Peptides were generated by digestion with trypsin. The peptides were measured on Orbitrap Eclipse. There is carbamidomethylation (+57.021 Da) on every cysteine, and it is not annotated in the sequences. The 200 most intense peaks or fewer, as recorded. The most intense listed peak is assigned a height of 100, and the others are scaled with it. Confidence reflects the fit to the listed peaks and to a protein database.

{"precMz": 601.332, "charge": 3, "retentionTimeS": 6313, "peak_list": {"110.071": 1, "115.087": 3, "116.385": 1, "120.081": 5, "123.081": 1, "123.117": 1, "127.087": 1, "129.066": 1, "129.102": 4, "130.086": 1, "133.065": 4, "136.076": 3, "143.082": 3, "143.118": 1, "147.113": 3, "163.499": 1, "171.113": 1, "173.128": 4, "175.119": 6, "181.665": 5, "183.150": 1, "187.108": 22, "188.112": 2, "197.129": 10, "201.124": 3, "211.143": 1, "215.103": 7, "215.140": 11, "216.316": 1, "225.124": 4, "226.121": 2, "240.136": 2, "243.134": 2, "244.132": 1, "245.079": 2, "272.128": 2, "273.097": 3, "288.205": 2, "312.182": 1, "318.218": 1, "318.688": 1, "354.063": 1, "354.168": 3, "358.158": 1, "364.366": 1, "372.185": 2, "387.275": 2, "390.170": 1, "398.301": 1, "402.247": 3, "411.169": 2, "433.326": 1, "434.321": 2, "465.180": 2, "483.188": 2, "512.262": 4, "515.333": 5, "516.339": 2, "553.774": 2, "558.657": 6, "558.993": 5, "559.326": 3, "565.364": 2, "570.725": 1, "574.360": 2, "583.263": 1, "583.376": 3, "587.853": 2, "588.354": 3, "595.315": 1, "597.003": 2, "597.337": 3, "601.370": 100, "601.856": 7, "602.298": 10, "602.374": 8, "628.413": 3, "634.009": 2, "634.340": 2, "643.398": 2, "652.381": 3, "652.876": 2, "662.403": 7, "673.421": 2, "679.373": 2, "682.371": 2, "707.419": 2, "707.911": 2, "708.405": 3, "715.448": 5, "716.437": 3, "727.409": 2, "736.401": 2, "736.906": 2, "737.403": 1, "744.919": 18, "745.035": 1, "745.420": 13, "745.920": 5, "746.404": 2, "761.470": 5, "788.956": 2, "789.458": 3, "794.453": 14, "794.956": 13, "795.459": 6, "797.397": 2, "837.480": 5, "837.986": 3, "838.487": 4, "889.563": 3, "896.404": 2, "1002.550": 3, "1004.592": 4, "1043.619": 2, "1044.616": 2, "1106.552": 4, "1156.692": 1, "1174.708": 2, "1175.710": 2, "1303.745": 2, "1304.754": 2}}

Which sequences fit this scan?
DVVGQEGLDKVFQVLR
Chance of being right: 0.99

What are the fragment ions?
- y1 +R, 175.119
- y2 +L, 288.205
- y3 +V, 387.275
- y4 +Q, 515.333
- y5 +F, 662.403
- y6 +V, 761.470
- y7 +K, 889.563
- y8 +D, 1004.592
- y10 +GL, 1174.708
- y10(2+), 587.853
- y11 +E, 1303.745
- y11(2+), 652.381
- y13(2+) +GQ, 744.919
- y14(2+) +V, 794.453
- b2 +DV, 215.103
- y10-18, 1156.692
- y13-17(2+), 736.401
- b9-17, 896.404
- b10-18(2+), 512.262
- a2, 187.108
- imm(F), 120.081
- a2 iso1, 188.112
- y4 iso1, 516.339
- y10(2+) iso1, 588.354
- y13-17(2+) iso1, 736.906
- y13-17(2+) iso2, 737.403
- y13(2+) iso1, 745.420
- y13(2+) iso2, 745.920
- y14(2+) iso1, 794.956
- y14(2+) iso2, 795.459
- y10 iso1, 1175.710
- y11 iso1, 1304.754